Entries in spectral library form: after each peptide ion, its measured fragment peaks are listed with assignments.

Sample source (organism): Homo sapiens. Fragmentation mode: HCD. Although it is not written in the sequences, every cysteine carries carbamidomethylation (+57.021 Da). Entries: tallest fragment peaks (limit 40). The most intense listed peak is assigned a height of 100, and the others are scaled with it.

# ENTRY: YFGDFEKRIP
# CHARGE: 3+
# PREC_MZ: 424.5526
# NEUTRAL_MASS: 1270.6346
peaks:
119.050;9
120.081;49 (immonium F)
127.051;1
129.103;8
136.076;100 (immonium Y)
147.045;5
175.120;7
177.103;1 (FG-28 internal)
205.098;4 (FG internal)
235.109;3
240.135;4
249.124;3 (FE-28 internal)
255.146;4
272.172;28
277.119;7 (FE internal)
283.145;28 (a2)
311.139;2 (b2)
312.696;3 (y5-18^2)
320.125;14 (FGD internal)
377.225;2
385.257;21 (y3)
395.236;21 (y6^2)
431.161;1
439.198;3
441.745;1
449.169;4 (GDFE internal)
452.748;7 (y7^2)
472.255;3 (y8-18^2)
472.755;3 (y8-18^2 iso1)
481.260;56 (y8^2)
513.352;33 (y4)
545.785;3 (y9-18^2)
554.795;58 (y9^2)
596.236;2
624.385;3 (y5-18)
642.395;23 (y5)
690.348;3
789.465;12 (y6)
904.497;5 (y7)
961.512;7 (y8)
//
Confidence: 98%